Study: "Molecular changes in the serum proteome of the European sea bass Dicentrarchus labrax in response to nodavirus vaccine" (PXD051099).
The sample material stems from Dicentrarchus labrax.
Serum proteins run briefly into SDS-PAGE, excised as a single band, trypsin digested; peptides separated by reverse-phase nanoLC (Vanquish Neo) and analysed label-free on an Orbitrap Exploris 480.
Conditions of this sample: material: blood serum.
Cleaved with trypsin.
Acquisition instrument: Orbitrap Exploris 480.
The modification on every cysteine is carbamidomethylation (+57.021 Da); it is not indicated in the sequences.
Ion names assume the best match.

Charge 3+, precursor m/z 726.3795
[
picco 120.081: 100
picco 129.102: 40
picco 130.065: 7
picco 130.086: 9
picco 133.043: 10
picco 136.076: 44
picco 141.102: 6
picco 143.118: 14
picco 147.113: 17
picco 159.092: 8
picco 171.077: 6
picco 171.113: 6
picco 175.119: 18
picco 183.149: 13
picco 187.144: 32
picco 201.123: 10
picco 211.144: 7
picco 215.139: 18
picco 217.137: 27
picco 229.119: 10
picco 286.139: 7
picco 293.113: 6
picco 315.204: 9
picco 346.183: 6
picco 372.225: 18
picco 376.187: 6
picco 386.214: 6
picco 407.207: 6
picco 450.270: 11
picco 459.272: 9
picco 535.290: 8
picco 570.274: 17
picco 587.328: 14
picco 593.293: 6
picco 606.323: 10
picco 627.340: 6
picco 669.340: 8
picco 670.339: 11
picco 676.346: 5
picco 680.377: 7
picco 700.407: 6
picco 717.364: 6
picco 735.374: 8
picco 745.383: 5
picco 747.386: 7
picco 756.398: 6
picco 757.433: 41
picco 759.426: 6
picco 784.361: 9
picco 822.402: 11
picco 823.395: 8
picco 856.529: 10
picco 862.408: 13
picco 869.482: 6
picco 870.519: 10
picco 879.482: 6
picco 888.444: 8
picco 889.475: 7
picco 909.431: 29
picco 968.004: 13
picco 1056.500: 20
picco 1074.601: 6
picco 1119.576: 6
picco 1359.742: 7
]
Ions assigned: 120.081 = imm F | 175.119 = y(1) | 286.139 = b(3) | 346.183 = y(3) | 459.272 = y(4) | 587.328 = y(5) | 680.377 = y(13)++ | 700.407 = y(6) | 757.433 = y(7) | 870.519 = y(8) | 1074.601 = y(10) | 1359.742 = y(13)
Potential peptides: {"DGISASVSTPSTGFLGLQLNGR": "90%"}
Modifications: none | Chemical formula: C93H153N27O33 | Precursor error: +2.0 ppm | Cleavages seen: 10 of 21 | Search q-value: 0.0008 | Protein's organism: Dicentrarchus labrax | Observed mass: 2176.117 Da | Order not shown by the fragments: D1-I3, S4-T9, P10-T12, G13-F14, N20-G21